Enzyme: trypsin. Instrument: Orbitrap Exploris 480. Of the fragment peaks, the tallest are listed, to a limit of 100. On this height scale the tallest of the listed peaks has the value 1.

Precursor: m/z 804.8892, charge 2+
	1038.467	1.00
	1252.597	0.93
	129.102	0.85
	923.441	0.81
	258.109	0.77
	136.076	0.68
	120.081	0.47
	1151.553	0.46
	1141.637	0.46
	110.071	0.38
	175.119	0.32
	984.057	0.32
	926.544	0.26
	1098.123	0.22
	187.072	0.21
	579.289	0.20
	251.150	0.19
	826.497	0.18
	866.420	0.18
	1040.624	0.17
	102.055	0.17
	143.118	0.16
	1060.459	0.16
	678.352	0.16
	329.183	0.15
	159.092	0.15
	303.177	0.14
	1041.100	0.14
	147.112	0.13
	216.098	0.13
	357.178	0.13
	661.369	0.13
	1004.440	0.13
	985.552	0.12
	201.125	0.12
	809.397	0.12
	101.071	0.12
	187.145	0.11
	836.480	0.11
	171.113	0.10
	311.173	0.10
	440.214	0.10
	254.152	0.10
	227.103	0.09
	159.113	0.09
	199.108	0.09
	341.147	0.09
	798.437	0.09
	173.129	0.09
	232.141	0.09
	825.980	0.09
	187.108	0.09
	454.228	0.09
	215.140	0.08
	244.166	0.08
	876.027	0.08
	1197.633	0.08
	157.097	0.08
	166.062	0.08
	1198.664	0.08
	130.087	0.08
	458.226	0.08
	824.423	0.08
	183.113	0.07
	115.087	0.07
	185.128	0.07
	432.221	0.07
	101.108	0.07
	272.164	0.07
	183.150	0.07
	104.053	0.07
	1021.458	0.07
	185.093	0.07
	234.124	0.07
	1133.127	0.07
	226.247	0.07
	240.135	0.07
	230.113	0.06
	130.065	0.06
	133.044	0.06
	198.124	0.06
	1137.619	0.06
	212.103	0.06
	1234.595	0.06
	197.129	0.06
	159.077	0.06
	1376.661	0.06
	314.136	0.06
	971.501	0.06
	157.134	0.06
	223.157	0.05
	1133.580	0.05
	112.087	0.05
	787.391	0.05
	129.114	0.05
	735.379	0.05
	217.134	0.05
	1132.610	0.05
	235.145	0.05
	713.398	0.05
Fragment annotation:
- 175.119: y_1 +R
- 232.141: y_2 +G
- 303.177: y_3 +A
- 432.221: y_4 +E
- 579.289: y_5 +F
- 678.352: y_6 +V
- 809.397: y_7 +M
- 866.420: y_8 +G
- 923.441: y_9 +G
- 1038.467: y_10 +D
- 1151.553: y_11 +L
- 1252.597: y_12 +T
- 187.072: b_2 +AD
- 258.109: b_3 +A
- 357.178: b_4 +V
- 458.226: b_5 +T
- 1234.595: y_12-H2O
- 440.214: b_5-H2O
- 159.077: a_2
- 230.113: a_3
- 329.183: a_4
- 143.118: internal AV-CO
- 171.113: internal AV
- 173.129: internal VT-CO
- 183.113: internal VT-H2O
- 187.145: internal TL-CO
- 197.129: internal TL-H2O
- 201.125: internal VT
- 215.140: internal TL
- 102.055: imm(E)
- 104.053: imm(M)
- 112.087: imm(R-NH3)
- 120.081: imm(F)
- 129.114: imm(R)
Hits:
#1 ADAVTLDGGMVFEAGR (99%)
Elemental formula: C68H109N19O24S; Monoisotopic mass: 1607.7614 Da; Bonds covered: 14 of 15; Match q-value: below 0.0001; Observed mass: 1607.764 Da